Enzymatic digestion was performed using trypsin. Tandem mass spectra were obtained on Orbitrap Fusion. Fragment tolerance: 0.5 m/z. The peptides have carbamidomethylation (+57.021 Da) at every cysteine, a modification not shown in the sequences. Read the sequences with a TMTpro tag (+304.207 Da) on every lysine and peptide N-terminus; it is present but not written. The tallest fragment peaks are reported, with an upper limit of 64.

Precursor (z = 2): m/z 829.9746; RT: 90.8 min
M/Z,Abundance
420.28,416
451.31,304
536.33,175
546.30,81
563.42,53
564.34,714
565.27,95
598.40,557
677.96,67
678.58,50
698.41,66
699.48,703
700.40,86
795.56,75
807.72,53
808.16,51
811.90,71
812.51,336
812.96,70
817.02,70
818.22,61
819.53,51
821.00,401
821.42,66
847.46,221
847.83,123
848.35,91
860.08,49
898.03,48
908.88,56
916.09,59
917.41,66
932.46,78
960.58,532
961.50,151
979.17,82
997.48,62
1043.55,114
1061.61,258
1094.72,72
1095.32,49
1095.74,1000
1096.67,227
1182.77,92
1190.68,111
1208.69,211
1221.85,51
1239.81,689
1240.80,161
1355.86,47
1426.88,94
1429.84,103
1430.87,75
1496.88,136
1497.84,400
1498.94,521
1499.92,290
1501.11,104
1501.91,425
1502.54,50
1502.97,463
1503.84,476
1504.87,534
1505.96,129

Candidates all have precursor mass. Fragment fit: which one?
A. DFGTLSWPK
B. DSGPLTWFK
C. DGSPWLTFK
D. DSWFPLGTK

Choose C, DGSPWLTFK. The number of matched b and y ions is 5 for A, 8 for B, 13 for C and 5 for D.

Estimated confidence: 99%
Peak annotations:
| m/z | ion |
|---|---|
| 420.28 | b1 |
| 451.31 | y1 |
| 536.33 | a3 |
| 546.30 | b3-H2O |
| 564.34 | b3 |
| 565.27 | b3 M+1 |
| 598.40 | y2 |
| 699.48 | y3 |
| 700.40 | y3 M+1 |
| 795.56 | y4-NH3 |
| 812.51 | y4 |
| 819.53 | a5 |
| 821.00 | precursor-H2O++ |
| 847.46 | b5 |
| 932.46 | a6 |
| 960.58 | b6 |
| 961.50 | b6 M+1 |
| 1043.55 | b7-H2O |
| 1061.61 | b7 |
| 1095.74 | y6 |
| 1096.67 | y6 M+1 |
| 1182.77 | y7 |
| 1190.68 | b8-H2O |
| 1208.69 | b8 |
| 1221.85 | y8-H2O |
| 1239.81 | y8 |
| 1240.80 | y8 M+1 |